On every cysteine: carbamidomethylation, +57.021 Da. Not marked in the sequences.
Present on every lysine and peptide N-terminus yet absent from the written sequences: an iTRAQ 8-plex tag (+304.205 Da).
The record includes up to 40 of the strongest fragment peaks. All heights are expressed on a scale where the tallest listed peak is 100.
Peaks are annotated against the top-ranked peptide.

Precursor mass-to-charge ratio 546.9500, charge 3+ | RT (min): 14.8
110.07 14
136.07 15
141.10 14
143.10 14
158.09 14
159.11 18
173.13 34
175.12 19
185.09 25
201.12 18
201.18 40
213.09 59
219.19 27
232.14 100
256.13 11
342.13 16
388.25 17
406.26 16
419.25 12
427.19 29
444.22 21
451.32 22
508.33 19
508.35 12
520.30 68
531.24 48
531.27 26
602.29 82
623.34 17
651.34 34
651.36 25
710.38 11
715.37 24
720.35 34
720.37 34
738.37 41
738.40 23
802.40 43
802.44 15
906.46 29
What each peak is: 158.09 y1-NH3; 173.13 internal-SL-CO; 175.12 y1; 185.09 internal-SP; 201.12 internal-SL; 213.09 internal-PD; 232.14 y2; 256.13 internal-ASP; 406.26 b1; 427.19 y4-NH3; 444.22 y4; 520.30 b3; 531.24 y5; 602.29 y6; 651.34 b4; 710.38 a5; 715.37 y7; 720.37 b5-H2O; 738.37 b5; 802.40 y8; 906.46 b7-H2O
Candidate: TGGMSVSLASPDGR - 0.99
PTMs: only the fixed ones | Chemical formula: C60[13C]7H115N20[15N]O24S | Mass error: -4.1 ppm | Bonds covered: 11 of 13 | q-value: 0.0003 | Observed mass: 1637.828 Da | Stretches of unproven order: P11-D12

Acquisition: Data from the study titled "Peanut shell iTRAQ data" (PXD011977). Sampled organism(s): Arachis hypogaea. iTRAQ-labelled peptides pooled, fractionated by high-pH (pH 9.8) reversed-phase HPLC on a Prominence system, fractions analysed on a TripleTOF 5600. Sample details: run type: fraction series; material: shell; extract: high-pH reversed-phase peptide fraction; itraq channels: mixed treatment conditions. Proteolysis was carried out with trypsin. Instrument: TripleTOF 5600.